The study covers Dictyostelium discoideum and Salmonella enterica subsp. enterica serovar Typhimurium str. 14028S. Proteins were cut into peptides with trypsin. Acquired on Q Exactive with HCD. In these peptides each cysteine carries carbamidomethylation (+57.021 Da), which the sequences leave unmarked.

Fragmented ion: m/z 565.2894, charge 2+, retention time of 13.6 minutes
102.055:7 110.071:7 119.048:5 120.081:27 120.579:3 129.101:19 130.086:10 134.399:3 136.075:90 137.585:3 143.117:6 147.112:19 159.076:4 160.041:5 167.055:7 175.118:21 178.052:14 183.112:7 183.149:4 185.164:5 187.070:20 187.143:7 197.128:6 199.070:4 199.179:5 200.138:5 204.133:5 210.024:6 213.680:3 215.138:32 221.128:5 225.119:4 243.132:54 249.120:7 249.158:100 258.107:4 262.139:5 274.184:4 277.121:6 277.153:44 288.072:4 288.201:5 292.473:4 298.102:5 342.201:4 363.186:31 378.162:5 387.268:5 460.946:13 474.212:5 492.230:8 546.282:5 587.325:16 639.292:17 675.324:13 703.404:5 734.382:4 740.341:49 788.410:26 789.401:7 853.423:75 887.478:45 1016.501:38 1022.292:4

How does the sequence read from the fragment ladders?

In neutral form, the 2+ precursor at m/z 565.2894 has a mass of 1128.564 Da.

y-ion ladder, read starting at the C-terminus, from H2O plus a proton (19.018):
y1 147.112: +128.094 = K
y2 262.139: +115.027 = D
y3 363.186: +101.047 = T
y4 492.230: +129.044 = E
y5 639.292: +147.062 = F
y6 740.341: +101.049 = T
y7 853.423: +113.082 = L/I
What is left from the last y ion to MH+: 276.15 = perhaps L/I + Y (order unknown)

These singly charged ions give only part of the sequence: [276.15]LTFETDK. Any L could be I.

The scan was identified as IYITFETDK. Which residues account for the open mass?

IY accounts for the 276.15 gap (calc. 276.147).
Peptide mass: 1128.570 Da (calculated).

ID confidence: 90%
Marked peaks: y1 (147.112), y2 (262.139), y3 (363.186), y4 (492.230), y5 (639.292), y6 (740.341), y7 (853.423), b2 (277.153), y1-H2O (129.101), y1-NH3 (130.086), y4-H2O (474.212), a2 (249.158), int. IT-CO (187.143), int. IT-H2O (197.128), int. IT (215.138), int. TF-CO (221.128), int. TF (249.120), int. TFE (378.162), E immonium (102.055), F immonium (120.081), Y immonium (136.075)